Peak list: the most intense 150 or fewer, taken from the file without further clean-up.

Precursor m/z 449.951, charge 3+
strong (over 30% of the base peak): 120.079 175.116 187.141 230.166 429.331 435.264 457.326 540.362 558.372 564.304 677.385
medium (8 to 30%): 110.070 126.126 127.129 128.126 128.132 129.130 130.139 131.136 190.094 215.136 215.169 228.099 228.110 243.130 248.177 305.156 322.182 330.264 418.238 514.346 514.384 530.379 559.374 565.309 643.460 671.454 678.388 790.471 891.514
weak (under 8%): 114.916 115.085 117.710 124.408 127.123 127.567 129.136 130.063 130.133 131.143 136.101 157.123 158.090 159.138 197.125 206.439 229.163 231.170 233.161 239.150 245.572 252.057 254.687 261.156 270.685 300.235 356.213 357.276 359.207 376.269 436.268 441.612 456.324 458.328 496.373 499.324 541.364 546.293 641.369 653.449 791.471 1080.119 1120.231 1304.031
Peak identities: 175.116 y1 +R; 322.182 y2 +F; 435.264 y3 +L; 564.304 y4 +E; 677.385 y5 +L; 790.471 y6 +I; 891.514 y7 +T; 457.326 b2 +K[+229.1629]V; 558.372 b3 +T; 671.454 b4 +I; 158.090 y1-NH3; 305.156 y2-NH3; 418.238 y3-NH3; 546.293 y4-H2O; 540.362 b3-H2O; 270.685 b3-H2O++; 653.449 b4-H2O; 330.264 a1; 429.331 a2; 530.379 a3; 643.460 a4; 187.141 internal-TI-CO; 197.125 internal-TI-H2O; 215.136 internal-TI; 233.161 internal-LF-CO; 243.130 internal-LE; 261.156 internal-LF; 356.213 internal-ILE; 120.079 imm F; 230.166 intact tag; 126.126 tag reporter; 127.123 tag reporter; 127.129 tag reporter; 128.126 tag reporter; 128.132 tag reporter; 129.130 tag reporter; 129.136 tag reporter; 130.133 tag reporter; 130.139 tag reporter; 131.136 tag reporter; 131.143 tag reporter; 231.170 intact tag 13C; 436.268 y3 13C; 458.328 b2 13C; 541.364 b3-H2O 13C; 559.374 b3 13C; 565.309 y4 13C; 678.388 y5 13C; 791.471 y6 13C
Leading candidate: K[+229.1629]VTILELFR
Probability correct: 0.95
Mods: a TMT 6/10/11-plex tag on K1
Monoisotopic mass: 1346.8489 Da
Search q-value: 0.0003
Protein match: Solute carrier family 2, facilitated glucose transporter member 1 (Slc2a1, P17809)
Measured neutral mass: 1346.831 Da
Residues the ladder does not order: K1-V2

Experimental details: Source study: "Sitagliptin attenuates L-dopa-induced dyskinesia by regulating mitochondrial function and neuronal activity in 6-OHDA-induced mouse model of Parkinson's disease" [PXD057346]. The sample was obtained from Mus musculus. Experimental condition: run type: fraction series; material: striatum; mixed conditions: vehicle + L-dopa and sitagliptin + L-dopa; fraction: fraction 03. Proteolysis was carried out with trypsin. The measurements used Orbitrap Exploris 240 as the mass spectrometer and HCD for fragmentation.